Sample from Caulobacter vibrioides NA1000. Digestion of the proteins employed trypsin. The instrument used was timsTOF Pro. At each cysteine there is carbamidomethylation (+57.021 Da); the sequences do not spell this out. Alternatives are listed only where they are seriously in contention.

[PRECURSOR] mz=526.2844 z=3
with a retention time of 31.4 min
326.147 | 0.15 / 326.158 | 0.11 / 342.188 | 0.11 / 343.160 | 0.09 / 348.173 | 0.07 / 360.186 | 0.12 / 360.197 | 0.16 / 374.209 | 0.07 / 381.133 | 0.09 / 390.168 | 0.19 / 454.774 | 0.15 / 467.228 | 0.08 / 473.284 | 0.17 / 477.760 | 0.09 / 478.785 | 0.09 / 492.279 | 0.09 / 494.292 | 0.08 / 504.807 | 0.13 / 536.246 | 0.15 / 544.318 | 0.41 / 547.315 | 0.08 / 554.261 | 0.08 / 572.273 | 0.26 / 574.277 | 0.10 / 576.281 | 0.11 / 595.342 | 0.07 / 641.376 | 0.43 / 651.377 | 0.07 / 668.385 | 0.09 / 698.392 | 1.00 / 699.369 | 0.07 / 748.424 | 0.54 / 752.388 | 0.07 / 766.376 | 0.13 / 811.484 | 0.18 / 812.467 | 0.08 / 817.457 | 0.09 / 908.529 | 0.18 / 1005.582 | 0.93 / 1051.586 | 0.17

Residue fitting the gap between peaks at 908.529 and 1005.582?
Observed difference: 97.053. Matching residue: proline (P). Residue mass: 97.053.

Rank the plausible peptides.
AGSATPSPPIGPALGQR 99%

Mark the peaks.
698.392	y7
1005.582	y10
641.376	y6
544.318	y5
572.273	b7
811.484	y8
908.529	y9
473.284	y4
360.197	y3
454.774	y9++
766.376	b9
342.188	y3-H2O
492.279	internal PSPPI
467.228	b6-H2O
554.261	b7-H2O
595.342	y12++

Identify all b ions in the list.
b7 and b9.

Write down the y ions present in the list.
y3, y4, y5, y6, y7, y8, y9, y10 and y12.